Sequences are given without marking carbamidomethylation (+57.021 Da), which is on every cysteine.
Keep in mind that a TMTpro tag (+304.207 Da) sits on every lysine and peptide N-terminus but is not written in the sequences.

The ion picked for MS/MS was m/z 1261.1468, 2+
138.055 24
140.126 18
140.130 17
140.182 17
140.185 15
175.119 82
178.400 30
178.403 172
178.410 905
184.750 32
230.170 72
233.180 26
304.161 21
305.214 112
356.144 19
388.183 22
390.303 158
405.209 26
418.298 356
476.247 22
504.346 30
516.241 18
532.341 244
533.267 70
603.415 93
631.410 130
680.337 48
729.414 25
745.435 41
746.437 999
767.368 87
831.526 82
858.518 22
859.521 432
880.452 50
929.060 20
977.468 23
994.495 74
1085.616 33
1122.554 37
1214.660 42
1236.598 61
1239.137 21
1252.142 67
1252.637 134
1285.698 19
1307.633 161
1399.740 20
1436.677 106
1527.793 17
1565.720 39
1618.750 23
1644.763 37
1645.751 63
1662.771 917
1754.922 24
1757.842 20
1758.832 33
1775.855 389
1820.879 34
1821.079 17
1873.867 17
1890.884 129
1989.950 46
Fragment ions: 175.12 y1; 304.16 y2; 405.21 y3; 476.25 y4; 533.27 y5; 680.34 y6; 767.37 y7; 880.45 y8; 994.50 y9; 1122.55 y10; 1236.60 y11; 1307.63 y12; 1436.68 y13; 1565.72 y14; 1662.77 y15; 1775.86 y16; 1890.88 y17; 1989.95 y18; 418.30 b1; 532.34 b2; 631.41 b3; 746.44 b4; 859.52 b5; 1085.62 b7; 1214.66 b8; 1285.70 b9; 1399.74 b10; 1527.79 b11; 1754.92 b13; 388.18 y3-NH3; 516.24 y5-NH3; 977.47 y9-NH3; 1644.76 y15-H2O; 1645.75 y15-NH3; 1757.84 y16-H2O; 1758.83 y16-NH3; 1873.87 y17-NH3; 729.41 b4-NH3; 390.30 a1; 504.35 a2; 603.42 a3; 831.53 a5; 1252.14 parent-H2O(2+); 1252.64 parent-NH3(2+); 356.14 internal PEE; 305.21 tag ion
Putative IDs:
1. INVDIPEEANQNLSFGATER	confident, 99%
PTMs: only the fixed ones; Calculated mass: 2520.2781 Da; Precursor error: +0.4 ppm; Cleavages seen: 19 of 19; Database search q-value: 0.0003; Neutral mass: 2520.279 Da; Residues the ladder does not order: none

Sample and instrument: The material is from Homo sapiens. Sample details: strain: HCT116; material: cell lysate; extract: soluble fraction after 48-58 °C heat gradient; multiplexed treatments: water control, O-acetyl-ADP-ribose, ADP-ribose, nicotinamide, NAD, AMP (1 mM each). The digestion used trypsin. The instrument in this experiment was Orbitrap Fusion Lumos; ions were fragmented by HCD.